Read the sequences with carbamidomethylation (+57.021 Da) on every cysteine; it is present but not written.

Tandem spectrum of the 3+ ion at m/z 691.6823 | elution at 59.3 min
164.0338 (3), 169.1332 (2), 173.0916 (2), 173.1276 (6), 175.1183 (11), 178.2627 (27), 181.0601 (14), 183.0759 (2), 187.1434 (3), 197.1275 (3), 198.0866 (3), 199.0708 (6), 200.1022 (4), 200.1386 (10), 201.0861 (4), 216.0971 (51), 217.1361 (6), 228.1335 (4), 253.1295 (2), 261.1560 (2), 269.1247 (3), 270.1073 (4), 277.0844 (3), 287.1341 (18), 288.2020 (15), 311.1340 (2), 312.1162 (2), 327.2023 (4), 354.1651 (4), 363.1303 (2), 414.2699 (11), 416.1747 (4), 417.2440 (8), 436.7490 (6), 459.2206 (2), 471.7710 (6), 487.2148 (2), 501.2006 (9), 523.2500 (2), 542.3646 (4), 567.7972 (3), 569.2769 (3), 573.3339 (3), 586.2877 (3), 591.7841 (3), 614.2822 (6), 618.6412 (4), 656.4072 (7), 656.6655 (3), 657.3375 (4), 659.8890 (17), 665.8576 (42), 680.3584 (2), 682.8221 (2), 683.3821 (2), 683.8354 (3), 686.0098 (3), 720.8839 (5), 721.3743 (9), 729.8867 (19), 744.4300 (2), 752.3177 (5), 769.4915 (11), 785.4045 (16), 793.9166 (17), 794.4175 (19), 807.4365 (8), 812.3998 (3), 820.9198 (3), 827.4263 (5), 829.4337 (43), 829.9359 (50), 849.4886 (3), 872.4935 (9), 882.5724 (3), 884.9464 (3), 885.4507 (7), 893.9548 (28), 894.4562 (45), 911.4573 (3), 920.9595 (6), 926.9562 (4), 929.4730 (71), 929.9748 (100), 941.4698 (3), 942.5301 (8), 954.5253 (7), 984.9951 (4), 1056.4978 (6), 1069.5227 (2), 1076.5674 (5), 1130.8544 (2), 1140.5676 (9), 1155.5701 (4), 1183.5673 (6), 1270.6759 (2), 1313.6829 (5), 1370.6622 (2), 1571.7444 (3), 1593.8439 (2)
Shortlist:
1. SQAEAQQPVFDALRDELR (very strong, 99%)
Mods: none; Formula: C88H141N27O31; Calculated mass: 2072.0287 Da; Share of listed intensity explained: 68%; Backbone bonds with an ion: 11 of 17; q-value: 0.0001; Neutral mass: 2072.025 Da
Fragment annotation: 175.1183 y1 +R | 288.2020 y2 +L | 417.2440 y3 +E | 872.4935 y7 | 436.7490 y7++ | 567.7972 y9++ +FD | 665.8576 y11++ +PV | 729.8867 y12++ +Q | 793.9166 y13++ +Q | 829.4337 y14++ +A | 893.9548 y15++ +E | 929.4730 y16++ +A | 216.0971 b2 +SQ | 287.1341 b3 +A | 416.1747 b4 +E | 487.2148 b5 +A | 1313.6829 y11-NH3 | 657.3375 y11-NH3++ | 720.8839 y12-H2O++ | 721.3743 y12-NH3++ | 785.4045 y13-NH3++ | 820.9198 y14-NH3++ | 884.9464 y15-H2O++ | 920.9595 y16-NH3++ | 984.9951 y17-NH3++ | 198.0866 b2-H2O | 199.0708 b2-NH3 | 269.1247 b3-H2O | 270.1073 b3-NH3 | 459.2206 a5 | 686.0098 precursor-NH3+++ | 169.1332 int PV-CO | 173.0916 int AE-CO | 183.0759 int AE-H2O | 197.1275 int PV | 200.1022 int QA | 201.0861 int AE | 794.4175 y13++ iso1 | 829.9359 y14++ iso1 | 894.4562 y15++ iso1 | 929.9748 y16++ iso1

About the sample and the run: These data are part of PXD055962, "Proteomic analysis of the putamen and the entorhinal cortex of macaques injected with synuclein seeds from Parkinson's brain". The sample: organism: Papio (baboon). Protease for the digest: trypsin. Tandem mass spectra were obtained on Orbitrap Fusion Lumos by means of HCD fragmentation.